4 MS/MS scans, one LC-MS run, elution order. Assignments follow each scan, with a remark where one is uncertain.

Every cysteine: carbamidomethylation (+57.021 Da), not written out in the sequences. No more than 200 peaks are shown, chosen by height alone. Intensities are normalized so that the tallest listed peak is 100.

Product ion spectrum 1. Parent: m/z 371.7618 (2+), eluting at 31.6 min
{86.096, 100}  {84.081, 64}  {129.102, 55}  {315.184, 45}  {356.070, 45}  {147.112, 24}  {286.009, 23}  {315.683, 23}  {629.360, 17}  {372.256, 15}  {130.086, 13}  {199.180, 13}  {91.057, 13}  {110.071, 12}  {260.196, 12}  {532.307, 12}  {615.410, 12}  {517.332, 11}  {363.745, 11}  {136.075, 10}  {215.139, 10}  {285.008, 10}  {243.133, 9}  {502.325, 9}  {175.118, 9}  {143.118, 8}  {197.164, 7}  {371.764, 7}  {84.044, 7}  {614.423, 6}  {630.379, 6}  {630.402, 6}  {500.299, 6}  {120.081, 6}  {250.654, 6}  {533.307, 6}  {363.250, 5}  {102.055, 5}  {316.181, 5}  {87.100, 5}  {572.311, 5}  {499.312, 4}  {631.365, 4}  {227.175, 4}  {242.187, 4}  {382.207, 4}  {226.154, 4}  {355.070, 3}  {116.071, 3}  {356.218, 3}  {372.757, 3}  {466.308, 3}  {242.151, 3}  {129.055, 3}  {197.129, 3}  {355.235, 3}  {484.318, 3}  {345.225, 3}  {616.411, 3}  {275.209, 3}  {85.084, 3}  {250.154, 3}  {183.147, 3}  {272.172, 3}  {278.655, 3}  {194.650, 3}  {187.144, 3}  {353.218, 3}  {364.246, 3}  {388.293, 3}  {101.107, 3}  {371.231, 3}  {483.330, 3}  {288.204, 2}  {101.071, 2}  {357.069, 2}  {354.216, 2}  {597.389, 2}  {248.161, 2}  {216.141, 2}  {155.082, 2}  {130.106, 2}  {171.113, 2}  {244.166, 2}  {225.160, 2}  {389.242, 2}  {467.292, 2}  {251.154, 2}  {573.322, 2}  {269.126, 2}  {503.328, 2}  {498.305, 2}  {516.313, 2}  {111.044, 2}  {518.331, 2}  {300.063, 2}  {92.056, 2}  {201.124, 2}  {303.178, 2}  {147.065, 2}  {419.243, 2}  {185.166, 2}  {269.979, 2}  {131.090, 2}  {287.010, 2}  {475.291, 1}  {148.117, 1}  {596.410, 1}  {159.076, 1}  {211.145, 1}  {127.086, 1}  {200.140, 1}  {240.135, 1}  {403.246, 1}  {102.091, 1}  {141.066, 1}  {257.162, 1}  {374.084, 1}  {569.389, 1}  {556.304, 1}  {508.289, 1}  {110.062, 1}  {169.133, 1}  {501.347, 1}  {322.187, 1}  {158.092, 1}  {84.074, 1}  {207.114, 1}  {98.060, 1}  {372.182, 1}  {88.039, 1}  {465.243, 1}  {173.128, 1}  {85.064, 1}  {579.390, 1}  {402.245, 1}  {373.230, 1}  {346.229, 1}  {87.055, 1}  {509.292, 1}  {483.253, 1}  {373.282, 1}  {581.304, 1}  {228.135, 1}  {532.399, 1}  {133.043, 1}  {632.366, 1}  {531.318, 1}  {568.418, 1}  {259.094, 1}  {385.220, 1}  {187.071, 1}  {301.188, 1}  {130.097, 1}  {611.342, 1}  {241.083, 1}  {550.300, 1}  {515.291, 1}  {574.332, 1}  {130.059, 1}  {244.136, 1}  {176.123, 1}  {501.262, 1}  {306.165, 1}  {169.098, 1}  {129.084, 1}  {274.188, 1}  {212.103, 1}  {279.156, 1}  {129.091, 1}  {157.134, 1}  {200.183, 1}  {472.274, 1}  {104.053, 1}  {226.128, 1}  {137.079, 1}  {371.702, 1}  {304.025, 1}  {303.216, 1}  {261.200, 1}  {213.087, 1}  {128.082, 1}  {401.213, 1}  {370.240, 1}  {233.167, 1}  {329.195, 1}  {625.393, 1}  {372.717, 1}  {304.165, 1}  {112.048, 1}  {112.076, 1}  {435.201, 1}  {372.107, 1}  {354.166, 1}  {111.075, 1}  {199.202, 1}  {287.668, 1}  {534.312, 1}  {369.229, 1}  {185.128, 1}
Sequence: not identified

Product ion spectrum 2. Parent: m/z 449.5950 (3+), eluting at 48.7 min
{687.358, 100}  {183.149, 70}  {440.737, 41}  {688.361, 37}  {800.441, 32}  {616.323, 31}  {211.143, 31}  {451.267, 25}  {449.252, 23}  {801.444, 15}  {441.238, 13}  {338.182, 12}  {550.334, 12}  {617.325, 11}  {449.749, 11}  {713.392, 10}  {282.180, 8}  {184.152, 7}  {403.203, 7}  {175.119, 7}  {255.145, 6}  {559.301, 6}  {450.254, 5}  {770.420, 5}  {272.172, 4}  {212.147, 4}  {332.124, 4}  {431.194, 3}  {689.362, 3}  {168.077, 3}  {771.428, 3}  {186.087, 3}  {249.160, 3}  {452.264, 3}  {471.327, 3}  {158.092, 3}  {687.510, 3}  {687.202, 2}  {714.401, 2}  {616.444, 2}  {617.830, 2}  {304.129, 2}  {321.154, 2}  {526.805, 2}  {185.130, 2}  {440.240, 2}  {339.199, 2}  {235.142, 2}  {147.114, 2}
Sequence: not identified

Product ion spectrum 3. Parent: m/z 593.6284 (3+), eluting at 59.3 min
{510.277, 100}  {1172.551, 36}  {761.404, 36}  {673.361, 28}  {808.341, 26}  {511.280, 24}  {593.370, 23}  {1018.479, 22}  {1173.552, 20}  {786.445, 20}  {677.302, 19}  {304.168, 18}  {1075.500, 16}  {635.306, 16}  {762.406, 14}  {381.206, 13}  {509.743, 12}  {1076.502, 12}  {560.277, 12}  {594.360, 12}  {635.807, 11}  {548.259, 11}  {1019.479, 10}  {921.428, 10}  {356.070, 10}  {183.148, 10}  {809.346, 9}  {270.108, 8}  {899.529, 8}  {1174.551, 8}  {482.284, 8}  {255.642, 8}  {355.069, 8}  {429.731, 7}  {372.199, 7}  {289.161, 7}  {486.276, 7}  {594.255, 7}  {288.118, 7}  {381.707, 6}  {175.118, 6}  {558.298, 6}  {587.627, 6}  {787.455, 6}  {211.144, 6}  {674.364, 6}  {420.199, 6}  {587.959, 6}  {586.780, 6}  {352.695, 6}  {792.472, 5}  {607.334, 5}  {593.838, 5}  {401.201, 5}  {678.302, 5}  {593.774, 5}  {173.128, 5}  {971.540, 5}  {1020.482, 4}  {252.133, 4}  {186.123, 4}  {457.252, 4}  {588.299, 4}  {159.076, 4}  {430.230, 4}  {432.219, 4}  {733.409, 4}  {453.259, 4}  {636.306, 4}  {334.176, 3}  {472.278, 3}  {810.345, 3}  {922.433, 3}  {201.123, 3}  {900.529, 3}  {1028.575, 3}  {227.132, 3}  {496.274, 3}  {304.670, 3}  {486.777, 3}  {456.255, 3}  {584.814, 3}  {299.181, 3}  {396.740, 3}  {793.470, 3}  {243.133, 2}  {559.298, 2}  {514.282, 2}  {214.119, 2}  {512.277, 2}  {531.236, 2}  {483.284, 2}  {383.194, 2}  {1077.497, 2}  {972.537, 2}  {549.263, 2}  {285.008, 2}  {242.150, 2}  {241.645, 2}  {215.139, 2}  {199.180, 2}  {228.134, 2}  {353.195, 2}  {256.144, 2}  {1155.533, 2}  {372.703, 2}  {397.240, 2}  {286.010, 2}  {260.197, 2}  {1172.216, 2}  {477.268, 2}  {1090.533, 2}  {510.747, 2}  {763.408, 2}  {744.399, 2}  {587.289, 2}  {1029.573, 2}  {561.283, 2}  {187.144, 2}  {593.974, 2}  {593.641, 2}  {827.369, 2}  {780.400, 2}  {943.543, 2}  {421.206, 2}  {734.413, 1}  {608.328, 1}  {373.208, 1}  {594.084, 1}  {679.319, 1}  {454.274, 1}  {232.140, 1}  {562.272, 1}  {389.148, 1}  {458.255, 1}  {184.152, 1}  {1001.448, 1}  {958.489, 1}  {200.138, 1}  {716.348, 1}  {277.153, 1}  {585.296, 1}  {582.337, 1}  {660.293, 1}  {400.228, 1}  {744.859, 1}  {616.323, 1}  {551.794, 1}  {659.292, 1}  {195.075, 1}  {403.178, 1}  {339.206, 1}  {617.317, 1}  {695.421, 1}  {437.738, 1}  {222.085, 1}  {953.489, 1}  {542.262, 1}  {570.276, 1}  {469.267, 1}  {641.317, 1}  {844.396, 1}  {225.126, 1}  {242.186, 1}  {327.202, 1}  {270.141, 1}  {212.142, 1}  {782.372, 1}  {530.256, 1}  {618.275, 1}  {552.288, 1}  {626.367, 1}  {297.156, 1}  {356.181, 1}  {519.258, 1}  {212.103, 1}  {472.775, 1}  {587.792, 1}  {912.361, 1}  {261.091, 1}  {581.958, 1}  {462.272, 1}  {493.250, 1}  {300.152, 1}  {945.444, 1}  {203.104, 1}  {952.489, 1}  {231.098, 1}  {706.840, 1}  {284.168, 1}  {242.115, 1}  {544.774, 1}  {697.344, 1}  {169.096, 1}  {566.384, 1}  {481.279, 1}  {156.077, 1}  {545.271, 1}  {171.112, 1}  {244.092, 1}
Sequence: unassigned
A peptide near this m/z would explain some peaks: GTELLLQQER [z=2] - 159.076 (b2), 175.118 (y1), 288.118 (b3), 401.201 (b4), 432.219 (y3), 560.277 (y4), 673.361 (y5), 786.445 (y6), 899.529 (y7), 1028.575 (y8)

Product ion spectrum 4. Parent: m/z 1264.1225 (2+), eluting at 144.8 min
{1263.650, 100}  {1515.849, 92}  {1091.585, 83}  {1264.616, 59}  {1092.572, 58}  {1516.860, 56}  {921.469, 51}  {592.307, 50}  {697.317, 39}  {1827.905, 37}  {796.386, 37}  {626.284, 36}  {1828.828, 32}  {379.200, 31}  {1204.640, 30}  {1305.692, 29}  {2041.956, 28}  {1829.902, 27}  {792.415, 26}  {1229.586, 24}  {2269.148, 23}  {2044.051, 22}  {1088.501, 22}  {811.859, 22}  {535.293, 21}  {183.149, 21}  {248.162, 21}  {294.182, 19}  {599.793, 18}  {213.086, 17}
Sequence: unidentified

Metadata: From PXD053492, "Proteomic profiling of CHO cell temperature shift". The sample material stems from Cricetulus griseus. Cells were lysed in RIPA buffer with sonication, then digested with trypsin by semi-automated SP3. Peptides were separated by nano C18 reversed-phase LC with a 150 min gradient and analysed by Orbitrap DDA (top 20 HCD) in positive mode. Conditions of this sample: strain: CHO-K1 (monoclonal antibody producing); material: cells; medium: SFM-II; treatment: 37 °C (no shift). Digested with trypsin. Instrument used: Orbitrap Eclipse. Fragmentation used: HCD.